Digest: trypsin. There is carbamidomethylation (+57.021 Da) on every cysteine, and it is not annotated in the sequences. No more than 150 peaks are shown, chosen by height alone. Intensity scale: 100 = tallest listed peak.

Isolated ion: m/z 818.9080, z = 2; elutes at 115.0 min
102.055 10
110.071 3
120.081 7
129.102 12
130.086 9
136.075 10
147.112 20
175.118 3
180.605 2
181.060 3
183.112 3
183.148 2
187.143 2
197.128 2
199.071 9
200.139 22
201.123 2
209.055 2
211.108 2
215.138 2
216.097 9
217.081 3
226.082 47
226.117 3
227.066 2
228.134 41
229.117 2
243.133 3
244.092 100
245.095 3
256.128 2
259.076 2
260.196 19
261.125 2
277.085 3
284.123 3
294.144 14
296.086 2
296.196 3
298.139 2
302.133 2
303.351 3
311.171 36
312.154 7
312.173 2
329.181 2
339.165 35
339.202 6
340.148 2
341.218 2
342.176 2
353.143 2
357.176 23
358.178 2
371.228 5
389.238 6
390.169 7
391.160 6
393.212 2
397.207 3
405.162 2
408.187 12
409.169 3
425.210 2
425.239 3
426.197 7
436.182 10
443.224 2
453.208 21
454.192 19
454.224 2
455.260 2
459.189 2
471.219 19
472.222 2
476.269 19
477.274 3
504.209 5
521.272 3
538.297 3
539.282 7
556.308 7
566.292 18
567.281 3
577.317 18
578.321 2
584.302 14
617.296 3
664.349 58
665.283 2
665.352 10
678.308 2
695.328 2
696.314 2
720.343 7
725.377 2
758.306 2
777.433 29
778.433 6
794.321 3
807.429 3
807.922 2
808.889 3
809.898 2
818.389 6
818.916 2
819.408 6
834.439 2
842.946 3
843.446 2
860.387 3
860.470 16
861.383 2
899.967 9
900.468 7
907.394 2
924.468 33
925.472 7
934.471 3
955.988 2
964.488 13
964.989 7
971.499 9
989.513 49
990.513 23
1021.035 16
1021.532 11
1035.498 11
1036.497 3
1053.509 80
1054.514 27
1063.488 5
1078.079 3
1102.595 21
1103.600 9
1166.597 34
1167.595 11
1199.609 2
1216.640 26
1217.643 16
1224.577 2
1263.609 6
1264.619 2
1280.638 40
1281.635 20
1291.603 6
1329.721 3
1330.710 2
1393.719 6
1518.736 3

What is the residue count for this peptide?
Number of residues: 14.

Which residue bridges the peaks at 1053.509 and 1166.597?
Difference 113.088, in line with leucine or isoleucine (L/I) (residue mass 113.084).

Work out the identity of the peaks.
147.112: y1+
260.196: y2+
389.238: y3+
476.269: y4+
577.317: y5+
664.349: y6+
777.433: y7+
924.468: y8+
1053.509: y9+
1166.597: y10+
1280.638: y11+
1393.719: y12+
244.092: b2+
357.176: b3+
471.219: b4+
584.302: b5+
860.387: b7+
129.102: y1-H2O+
130.086: y1-NH3+
371.228: y3-H2O+
860.470: y8-CH4SO+
454.224: y8-NH3++
989.513: y9-CH4SO+
1035.498: y9-H2O+
1102.595: y10-CH4SO+
1216.640: y11-CH4SO+
1263.609: y11-NH3+
1329.721: y12-CH4SO+
226.082: b2-H2O+
227.066: b2-NH3+
339.165: b3-H2O+
340.148: b3-NH3+
453.208: b4-H2O+
454.192: b4-NH3+
566.292: b5-H2O+
567.281: b5-NH3+
695.328: b6-H2O+
696.314: b6-NH3+
102.055: a1+
216.097: a2+
329.181: a3+
443.224: a4+
556.308: a5+
183.112: int(IS-H2O)
199.071: int(SE-H2O)
200.139: int(NI-CO)
201.123: int(IS)
215.138: int(IE-CO)
217.081: int(SE)
228.134: int(NI)
243.133: int(IE)
259.076: int(EM[Oxidation]-H2O)
261.125: int(M[Oxidation]I)
277.085: int(EM[Oxidation])
341.218: int(INI)
342.176: int(NIN)
390.169: int(IEM[Oxidation])
405.162: int(STSE)
455.260: int(NINI)
504.209: int(NIEM[Oxidation])
245.095: b2+ isotope
358.178: b3+ isotope
472.222: b4+ isotope
477.274: y4+ isotope
578.321: y5+ isotope
665.352: y6+ isotope
778.433: y7+ isotope
861.383: b7+ isotope
925.472: y8+ isotope
990.513: y9-CH4SO+ isotope
1036.497: y9-H2O+ isotope
1054.514: y9+ isotope
1103.600: y10-CH4SO+ isotope
1167.595: y10+ isotope
1217.643: y11-CH4SO+ isotope
1264.619: y11-NH3+ isotope
1281.635: y11+ isotope

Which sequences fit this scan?
ENINIEM[Oxidation]ISTSEIK 99%

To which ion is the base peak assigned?
Ion b2+ is the peak at m/z 244.092: the first 2 residues (EN), charge 1+.

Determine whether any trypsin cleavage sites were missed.
There are none.